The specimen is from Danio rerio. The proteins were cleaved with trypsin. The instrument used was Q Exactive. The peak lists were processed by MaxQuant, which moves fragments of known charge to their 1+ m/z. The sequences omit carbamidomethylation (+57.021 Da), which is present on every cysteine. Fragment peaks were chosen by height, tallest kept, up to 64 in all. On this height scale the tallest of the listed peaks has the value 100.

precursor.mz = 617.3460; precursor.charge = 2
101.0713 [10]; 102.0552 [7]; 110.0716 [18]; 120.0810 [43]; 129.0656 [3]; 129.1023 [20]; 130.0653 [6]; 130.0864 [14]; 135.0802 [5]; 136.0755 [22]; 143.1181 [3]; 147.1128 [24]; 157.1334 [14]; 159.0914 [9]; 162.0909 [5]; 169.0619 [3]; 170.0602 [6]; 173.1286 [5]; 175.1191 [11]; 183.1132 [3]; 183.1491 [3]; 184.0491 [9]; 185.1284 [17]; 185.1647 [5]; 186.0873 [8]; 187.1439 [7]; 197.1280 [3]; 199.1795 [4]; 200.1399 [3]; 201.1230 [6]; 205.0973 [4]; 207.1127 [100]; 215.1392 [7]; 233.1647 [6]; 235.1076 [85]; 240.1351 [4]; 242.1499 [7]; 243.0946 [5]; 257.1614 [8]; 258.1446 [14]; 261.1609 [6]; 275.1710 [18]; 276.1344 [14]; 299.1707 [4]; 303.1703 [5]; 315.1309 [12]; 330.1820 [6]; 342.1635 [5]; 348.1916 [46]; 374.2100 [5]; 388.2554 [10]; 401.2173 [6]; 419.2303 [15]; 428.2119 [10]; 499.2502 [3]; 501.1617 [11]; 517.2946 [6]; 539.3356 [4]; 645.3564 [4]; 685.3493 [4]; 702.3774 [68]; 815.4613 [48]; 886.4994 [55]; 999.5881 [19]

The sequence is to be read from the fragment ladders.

Precursor (2+) at m/z 617.3460: neutral mass 1232.677 Da.

y series | from C-terminus | start H2O + H+ (19.018):
y1 147.1128: +128.0950 = K
y2 275.1710: +128.0582 = Q
y3 388.2554: +113.0844 = L/I
y4 517.2946: +129.0392 = E
y5 645.3564: +128.0618 = Q
y6 702.3774: +57.0210 = G
y7 815.4613: +113.0839 = L/I
y8 886.4994: +71.0381 = A
y9 999.5881: +113.0887 = L/I
Step from the last y ion to MH+: 234.10 = a mass that would fit A + Y, or F + S, or H + P

Series: b; read from: N-terminus; start: a proton (1.007):
b2 235.1076: +234.1003 = a mass that would fit A + Y, or F + S, or H + P
b3 348.1916: +113.0840 = L/I
b4 419.2303: +71.0387 = A

Partial sequence: <gap 234.1003>LALGQELQK. Leu and Ile weigh the same, so both are written L.

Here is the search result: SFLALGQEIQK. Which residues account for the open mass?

234.1003 Da is SF, whose residues add up to 234.100.
Calculated mass 1232.676 Da; observed 1232.677 Da.

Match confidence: 99%
Explained peaks: imm(Q) 101.0713 | imm(E) 102.0552 | imm(F) 120.0810 | y(1)-H2O 129.1023 | y(1)-NH3 130.0864 | y(1) 147.1128 | int LA-CO 157.1334 | int LA 185.1284 | int GQ 186.0873 | a(2) 207.1127 | int FL-CO 233.1647 | b(2) 235.1076 | int IQ 242.1499 | y(2)-H2O 257.1614 | y(2)-NH3 258.1446 | int FL 261.1609 | y(2) 275.1710 | int LGQ 299.1707 | int GQE 315.1309 | b(3)-H2O 330.1820 | b(3) 348.1916 | y(3) 388.2554 | b(4)-H2O 401.2173 | b(4) 419.2303 | int LGQE 428.2119 | int QEIQ 499.2502 | y(4) 517.2946 | y(5) 645.3564 | y(6)-NH3 685.3493 | y(6) 702.3774 | y(7) 815.4613 | y(8) 886.4994 | y(9) 999.5881